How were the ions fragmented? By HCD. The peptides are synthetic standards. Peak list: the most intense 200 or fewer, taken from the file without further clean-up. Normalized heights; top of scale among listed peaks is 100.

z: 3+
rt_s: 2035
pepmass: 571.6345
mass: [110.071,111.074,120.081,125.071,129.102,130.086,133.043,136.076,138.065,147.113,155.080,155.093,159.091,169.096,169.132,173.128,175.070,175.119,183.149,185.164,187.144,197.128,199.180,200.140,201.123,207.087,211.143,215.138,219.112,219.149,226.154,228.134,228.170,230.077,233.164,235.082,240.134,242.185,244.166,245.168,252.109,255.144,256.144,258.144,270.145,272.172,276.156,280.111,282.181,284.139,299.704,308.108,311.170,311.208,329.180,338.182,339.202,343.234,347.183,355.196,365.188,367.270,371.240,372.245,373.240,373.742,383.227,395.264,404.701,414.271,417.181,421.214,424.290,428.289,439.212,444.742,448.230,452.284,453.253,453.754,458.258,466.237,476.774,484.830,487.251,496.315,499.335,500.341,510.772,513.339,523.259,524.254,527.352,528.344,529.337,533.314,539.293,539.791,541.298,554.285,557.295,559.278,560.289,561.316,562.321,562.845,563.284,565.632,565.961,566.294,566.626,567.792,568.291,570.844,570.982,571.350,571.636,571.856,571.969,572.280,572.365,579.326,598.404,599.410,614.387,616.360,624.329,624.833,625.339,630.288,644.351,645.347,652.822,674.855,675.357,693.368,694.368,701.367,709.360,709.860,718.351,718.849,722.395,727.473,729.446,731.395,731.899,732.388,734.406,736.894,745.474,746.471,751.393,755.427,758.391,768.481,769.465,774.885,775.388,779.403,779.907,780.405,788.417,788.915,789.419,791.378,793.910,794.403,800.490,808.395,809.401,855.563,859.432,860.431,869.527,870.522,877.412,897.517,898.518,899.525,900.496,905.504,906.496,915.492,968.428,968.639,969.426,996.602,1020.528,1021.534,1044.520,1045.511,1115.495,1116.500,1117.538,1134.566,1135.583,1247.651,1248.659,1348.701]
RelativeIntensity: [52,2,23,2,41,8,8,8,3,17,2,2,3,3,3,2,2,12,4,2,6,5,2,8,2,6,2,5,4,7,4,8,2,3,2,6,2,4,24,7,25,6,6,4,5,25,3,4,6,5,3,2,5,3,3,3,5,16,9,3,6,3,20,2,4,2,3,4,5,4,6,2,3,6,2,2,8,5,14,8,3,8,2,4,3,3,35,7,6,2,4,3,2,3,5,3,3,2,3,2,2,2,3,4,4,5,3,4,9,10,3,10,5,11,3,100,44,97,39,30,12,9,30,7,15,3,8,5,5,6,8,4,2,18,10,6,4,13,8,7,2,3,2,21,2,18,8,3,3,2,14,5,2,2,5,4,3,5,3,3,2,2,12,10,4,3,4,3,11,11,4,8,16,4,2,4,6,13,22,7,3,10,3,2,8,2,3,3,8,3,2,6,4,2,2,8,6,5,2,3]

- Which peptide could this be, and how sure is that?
  1) HNLTLNDC(cam)FVKVPR 99%

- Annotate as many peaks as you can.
  110.07 -> Imm-H; 111.07 -> Imm-H M+1; 120.08 -> Imm-F; 133.04 -> Imm-C(cam); 169.13 -> internal VP-CO; 175.12 -> y1+; 187.14 -> internal LT-CO; 197.13 -> internal VP; 200.14 -> internal NL-CO; 215.14 -> internal LT; 228.13 -> internal NL; 228.17 -> internal VK; 230.08 -> internal ND; 235.08 -> b2-NH3+; 252.11 -> b2+; 255.14 -> y2-NH3+; 272.17 -> y2+; 280.11 -> internal C(cam)F-CO; 299.70 -> y5++; 308.11 -> internal C(cam)F; 311.17 -> internal NLT-H2O; 329.18 -> internal NLT; 338.18 -> b6-H2O++; 347.18 -> b6++; 365.19 -> b3+; 371.24 -> y3+; 372.25 -> y3+ M+1; 373.24 -> y6++; 373.74 -> y6++ M+1; 404.70 -> b7++; 424.29 -> internal VKVP; 444.74 -> y7-NH3++; 448.23 -> b4-H2O+; 453.25 -> y7++; 453.75 -> y7++ M+1; 466.24 -> b4+; 499.34 -> y4+; 500.34 -> y4+ M+1; 510.77 -> y8++; 559.28 -> y9-NH3++; 561.32 -> b5-H2O+; 565.63 -> prec-H2O+++; 565.96 -> prec-NH3+++; 566.29 -> prec-NH3+++ M+1; 566.63 -> prec-NH3+++ M+2; 567.79 -> y9++; 568.29 -> y9++ M+1; 571.64 -> prec+++; 571.97 -> prec+++ M+1; 579.33 -> b5+; 598.40 -> y5+; 599.41 -> y5+ M+1; 624.33 -> y10++; 624.83 -> y10++ M+1; 625.34 -> y10++ M+2; 674.86 -> y11++; 675.36 -> y11++ M+1; 693.37 -> b6+; 694.37 -> b6+ M+1; 722.40 -> y12-H2O++; 731.40 -> y12++; 731.90 -> y12++ M+1; 745.47 -> y6+; 746.47 -> y6+ M+1; 779.40 -> y13-H2O++; 779.91 -> y13-H2O++ M+1; 780.41 -> a7+; 788.42 -> y13++; 788.92 -> y13++ M+1; 789.42 -> y13++ M+2; 791.38 -> b7-NH3+; 808.40 -> b7+; 809.40 -> b7+ M+1; 905.50 -> y7+; 968.43 -> b8+; 969.43 -> b8+ M+1; 1020.53 -> y8+; 1021.53 -> y8+ M+1; 1115.50 -> b9+; 1116.50 -> b9+ M+1; 1117.54 -> y9-NH3+; 1134.57 -> y9+; 1247.65 -> y10+; 1248.66 -> y10+ M+1; 1348.70 -> y11+

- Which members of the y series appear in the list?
  y1, y2, y3, y4, y5, y6, y7, y8, y9, y10, y11, y12 and y13.

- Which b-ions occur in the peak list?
  b2, b3, b4, b5, b6, b7, b8 and b9.